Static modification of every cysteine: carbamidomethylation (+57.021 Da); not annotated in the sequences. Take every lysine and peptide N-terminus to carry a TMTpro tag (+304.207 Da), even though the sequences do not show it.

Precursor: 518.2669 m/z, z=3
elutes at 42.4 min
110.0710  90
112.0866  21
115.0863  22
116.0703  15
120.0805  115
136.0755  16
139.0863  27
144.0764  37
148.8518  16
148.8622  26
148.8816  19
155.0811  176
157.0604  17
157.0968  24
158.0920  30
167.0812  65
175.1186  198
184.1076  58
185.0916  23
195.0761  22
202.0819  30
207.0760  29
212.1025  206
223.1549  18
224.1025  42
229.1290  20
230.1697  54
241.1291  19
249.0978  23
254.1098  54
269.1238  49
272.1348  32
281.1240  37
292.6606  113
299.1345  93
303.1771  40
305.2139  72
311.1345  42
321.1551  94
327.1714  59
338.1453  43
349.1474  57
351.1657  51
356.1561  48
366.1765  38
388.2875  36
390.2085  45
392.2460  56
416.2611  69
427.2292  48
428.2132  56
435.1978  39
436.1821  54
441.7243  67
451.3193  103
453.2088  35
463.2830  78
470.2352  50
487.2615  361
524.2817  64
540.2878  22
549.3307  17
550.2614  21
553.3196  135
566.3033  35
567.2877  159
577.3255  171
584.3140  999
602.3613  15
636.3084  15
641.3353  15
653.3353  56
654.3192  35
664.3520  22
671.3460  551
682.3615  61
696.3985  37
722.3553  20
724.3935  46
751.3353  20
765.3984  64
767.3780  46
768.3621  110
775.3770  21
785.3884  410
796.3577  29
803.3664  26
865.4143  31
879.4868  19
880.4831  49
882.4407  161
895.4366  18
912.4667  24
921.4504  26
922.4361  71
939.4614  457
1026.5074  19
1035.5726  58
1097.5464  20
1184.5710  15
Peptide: SANFM[+15.9949]EHIQR
Match confidence: highly likely, 90%
Modified residues: oxidation on M5
Molecular formula: C60[13C]7H106N18[15N]2O20S
Monoisotopic mass: 1551.7789 Da
Precursor error: +0.0 ppm
Matched intensity: 18%
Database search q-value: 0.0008
From protein: E3 ubiquitin-protein ligase RNF114 (Rnf114, Q9ET26)
Position in protein: 189-198
Protein's organism: Mus musculus
Precursor neutral mass: 1551.779 Da
Order taken from the database: none
Annotated peaks:
y1: 175.1186
b3: 577.3255
y4: 553.3196
Imm-F: 120.0805
Imm-H: 110.0710
b2: 463.2830
cleaved tag: 305.2139
y3: 416.2611
y6-CH4SO: 765.3984
y5: 682.3615
b1: 392.2460
b4: 724.3935
y2: 303.1771
a4: 696.3985
y1-NH3: 158.0920
y7-CH4SO: 912.4667
y5-H2O: 664.3520
Imm-R-NH3: 112.0866
y9-CH4SO: 1097.5464
y8-CH4SO: 1026.5074
a3: 549.3307

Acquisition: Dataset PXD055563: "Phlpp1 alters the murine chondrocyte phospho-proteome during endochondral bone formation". Taxonomy: Mus musculus. Enzyme used for proteolysis: trypsin. Instrument = Orbitrap Fusion Lumos.